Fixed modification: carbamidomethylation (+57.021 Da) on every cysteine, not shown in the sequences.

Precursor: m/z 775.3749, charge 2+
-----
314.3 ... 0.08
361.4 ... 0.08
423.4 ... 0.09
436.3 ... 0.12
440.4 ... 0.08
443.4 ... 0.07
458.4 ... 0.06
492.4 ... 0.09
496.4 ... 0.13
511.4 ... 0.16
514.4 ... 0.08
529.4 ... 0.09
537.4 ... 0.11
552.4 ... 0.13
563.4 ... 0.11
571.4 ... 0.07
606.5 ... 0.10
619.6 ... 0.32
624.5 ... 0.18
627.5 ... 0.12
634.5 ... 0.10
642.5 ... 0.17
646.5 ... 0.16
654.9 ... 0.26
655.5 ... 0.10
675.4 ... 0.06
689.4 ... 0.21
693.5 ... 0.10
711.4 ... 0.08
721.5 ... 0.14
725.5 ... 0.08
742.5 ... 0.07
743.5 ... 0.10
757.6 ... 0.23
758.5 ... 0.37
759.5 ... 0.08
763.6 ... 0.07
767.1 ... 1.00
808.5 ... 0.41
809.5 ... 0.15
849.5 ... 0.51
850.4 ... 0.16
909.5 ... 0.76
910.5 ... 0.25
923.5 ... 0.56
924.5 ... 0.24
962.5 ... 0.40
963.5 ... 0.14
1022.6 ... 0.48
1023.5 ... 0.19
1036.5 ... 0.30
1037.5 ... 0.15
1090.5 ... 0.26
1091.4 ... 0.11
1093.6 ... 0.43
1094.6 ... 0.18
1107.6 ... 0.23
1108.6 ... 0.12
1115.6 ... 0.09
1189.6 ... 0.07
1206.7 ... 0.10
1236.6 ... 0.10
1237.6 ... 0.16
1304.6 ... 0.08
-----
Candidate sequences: {"EALEALDSSAAMDVK": "99%"}
Precursor mass error: +0.7 ppm | Matched intensity: 32% | Backbone bonds with an ion: 12 of 14
Fragment ions:
mz,ion
492.4,y4
563.4,y5 +A
634.5,y6 +A
721.5,y7 +S
808.5,y8 +S
923.5,y9 +D
1036.5,y10 +L
1107.6,y11 +A
1236.6,y12 +E
675.4,y13^2 +L
314.3,b3 +EAL
443.4,b4 +E
514.4,b5 +A
627.5,b6 +L
742.5,b7 +D
1189.6,b12
1304.6,b13 +D
1090.5,y11-NH3
496.4,b5-H2O
725.5,b7-NH3
809.5,y8+i
924.5,y9+i
1037.5,y10+i
1091.4,y11-NH3+i
1108.6,y11+i

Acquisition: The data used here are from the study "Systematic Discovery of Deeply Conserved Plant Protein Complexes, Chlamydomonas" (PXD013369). The sample material stems from Chlamydomonas reinhardtii. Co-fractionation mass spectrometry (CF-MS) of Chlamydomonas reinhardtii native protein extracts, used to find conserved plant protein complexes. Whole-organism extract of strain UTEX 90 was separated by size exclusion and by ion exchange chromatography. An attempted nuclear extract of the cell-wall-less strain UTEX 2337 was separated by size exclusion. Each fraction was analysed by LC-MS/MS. Sample conditions: run type: fraction series; material: whole cells; fraction: 50. Digestion was done with trypsin. Fragmentation technique: CID. Expect fragment mass errors of up to 0.5 m/z.